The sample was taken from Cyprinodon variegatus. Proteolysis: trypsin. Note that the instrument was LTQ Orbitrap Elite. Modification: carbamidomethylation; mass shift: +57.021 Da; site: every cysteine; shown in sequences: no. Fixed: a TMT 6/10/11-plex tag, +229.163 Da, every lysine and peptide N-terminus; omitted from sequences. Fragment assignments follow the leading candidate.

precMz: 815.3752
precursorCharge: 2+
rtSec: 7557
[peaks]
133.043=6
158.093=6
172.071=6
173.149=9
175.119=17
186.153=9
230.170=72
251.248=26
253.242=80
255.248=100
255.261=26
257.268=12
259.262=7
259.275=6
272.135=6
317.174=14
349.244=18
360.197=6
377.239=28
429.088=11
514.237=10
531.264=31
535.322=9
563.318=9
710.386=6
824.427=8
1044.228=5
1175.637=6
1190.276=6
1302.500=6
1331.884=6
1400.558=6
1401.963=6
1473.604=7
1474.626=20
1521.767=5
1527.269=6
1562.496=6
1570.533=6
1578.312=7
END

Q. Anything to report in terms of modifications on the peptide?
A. None.

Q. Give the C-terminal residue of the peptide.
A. Arginine, i.e. R.

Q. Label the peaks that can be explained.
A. 175.12 is y(1), 360.20 is y(3), 531.26 is y(5), 377.24 is b(1), 563.32 is b(2), 710.39 is b(3), 824.43 is b(5), 158.09 is y(1)-NH3, 272.14 is y(2)-NH3, 514.24 is y(5)-NH3, 349.24 is a(1), 535.32 is a(2), 133.04 is imm(C(cam)), 230.17 is intact tag

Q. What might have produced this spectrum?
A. FWFGGCDGNANR
Conf.: 99%